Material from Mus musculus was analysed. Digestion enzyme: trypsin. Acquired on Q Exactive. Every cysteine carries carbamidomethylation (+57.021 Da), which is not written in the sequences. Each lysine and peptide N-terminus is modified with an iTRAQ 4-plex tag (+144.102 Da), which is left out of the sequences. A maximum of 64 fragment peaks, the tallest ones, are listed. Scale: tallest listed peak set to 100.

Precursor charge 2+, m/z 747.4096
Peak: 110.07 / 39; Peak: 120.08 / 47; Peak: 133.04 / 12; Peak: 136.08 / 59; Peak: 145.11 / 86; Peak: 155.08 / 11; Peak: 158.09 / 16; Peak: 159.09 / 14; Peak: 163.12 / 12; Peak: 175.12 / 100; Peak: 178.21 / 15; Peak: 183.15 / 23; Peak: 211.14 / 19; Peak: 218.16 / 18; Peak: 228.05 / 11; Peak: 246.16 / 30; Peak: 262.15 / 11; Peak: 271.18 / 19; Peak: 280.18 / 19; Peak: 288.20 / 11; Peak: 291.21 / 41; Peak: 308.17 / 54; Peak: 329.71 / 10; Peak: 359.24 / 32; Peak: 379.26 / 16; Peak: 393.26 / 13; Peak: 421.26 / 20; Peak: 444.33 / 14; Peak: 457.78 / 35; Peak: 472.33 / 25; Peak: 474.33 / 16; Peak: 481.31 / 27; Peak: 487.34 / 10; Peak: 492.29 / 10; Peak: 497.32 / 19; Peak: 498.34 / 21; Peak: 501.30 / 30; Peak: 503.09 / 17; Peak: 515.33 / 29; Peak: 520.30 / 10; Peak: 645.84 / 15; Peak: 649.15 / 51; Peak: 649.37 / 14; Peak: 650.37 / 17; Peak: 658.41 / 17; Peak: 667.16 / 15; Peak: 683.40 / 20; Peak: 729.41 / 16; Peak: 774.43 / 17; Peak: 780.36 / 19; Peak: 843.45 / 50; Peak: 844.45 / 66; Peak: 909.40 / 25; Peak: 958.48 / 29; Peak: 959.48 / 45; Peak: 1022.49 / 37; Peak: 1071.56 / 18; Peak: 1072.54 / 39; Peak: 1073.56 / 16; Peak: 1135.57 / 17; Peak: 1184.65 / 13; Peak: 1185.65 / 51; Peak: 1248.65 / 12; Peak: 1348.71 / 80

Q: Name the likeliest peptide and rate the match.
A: TLLLEFQNESR
Posterior probability: 99%

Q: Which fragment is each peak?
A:
y1 175.12
y2 262.15
y6 780.36
y7 909.40
y8 1022.49
y9 1135.57
y10 1248.65
b1 246.16
b2 359.24
b3 472.33
y1-NH3 158.09
a1 218.16
a3 444.33
Imm-F 120.08
whole tag 145.11